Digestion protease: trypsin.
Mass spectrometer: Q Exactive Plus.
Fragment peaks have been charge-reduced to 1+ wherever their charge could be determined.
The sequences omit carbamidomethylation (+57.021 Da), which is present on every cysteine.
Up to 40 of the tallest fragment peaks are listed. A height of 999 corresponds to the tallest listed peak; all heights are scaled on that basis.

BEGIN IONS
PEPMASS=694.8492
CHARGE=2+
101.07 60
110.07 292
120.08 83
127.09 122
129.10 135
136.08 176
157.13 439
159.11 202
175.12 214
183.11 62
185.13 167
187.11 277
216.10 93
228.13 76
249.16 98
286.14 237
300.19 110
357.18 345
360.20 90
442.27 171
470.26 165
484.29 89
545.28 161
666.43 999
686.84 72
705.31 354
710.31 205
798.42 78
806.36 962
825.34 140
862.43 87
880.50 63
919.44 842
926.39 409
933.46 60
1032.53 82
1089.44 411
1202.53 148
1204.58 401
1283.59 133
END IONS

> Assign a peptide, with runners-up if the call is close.
  AIDGLLTCGQGQR [0.99]

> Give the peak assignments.
175.12 is y1 | 360.20 is y3 | 545.28 is y5 | 705.31 is y6 | 806.36 is y7 | 919.44 is y8 | 1032.53 is y9 | 1204.58 is y11 | 185.13 is b2 | 357.18 is b4 | 470.26 is b5 | 157.13 is a2 | 442.27 is a5 | 286.14 is int. IDG | 101.07 is imm. Q

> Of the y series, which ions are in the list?
y1, y3, y5, y6, y7, y8, y9 and y11.

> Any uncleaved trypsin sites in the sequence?
It has none.

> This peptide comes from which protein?
protein-secreting ATPase (HWQ14_14620, A0A7H8UG38), residues 144 to 156.